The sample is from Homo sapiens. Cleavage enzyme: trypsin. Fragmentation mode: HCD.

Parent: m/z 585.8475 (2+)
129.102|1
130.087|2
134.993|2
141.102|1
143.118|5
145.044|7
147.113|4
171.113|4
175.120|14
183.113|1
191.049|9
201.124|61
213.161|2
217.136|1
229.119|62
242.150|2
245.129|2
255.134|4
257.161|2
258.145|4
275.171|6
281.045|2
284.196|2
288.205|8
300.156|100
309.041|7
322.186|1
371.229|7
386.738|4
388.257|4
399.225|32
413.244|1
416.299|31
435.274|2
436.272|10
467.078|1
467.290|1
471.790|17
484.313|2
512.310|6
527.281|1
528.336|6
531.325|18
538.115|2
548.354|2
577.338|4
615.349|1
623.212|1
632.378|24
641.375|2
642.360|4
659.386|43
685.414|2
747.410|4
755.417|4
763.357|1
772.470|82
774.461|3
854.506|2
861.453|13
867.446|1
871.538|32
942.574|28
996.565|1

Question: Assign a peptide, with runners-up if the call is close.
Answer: DLAVLQDKLR
Confidence in the match: almost certain

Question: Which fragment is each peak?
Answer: 175.120 y1 | 288.205 y2 | 416.299 y3 | 531.325 y4 | 659.386 y5 | 772.470 y6 | 386.738 y6++ | 871.538 y7 | 436.272 y7++ | 942.574 y8 | 471.790 y8++ | 528.336 y9++ | 229.119 b2 | 300.156 b3 | 399.225 b4 | 512.310 b5 | 641.375 y5-H2O | 642.360 y5-NH3 | 854.506 y7-NH3 | 201.124 a2 | 371.229 a4 | 484.313 a5 | 577.338 p-NH3++ | 143.118 int. AV-CO | 171.113 int. AV | 213.161 int. VL | 242.150 int. LQ | 284.196 int. LAV

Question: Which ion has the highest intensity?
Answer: The ion observed at m/z 300.156 is b3. It represents the first 3 residues (DLA), charge 1+.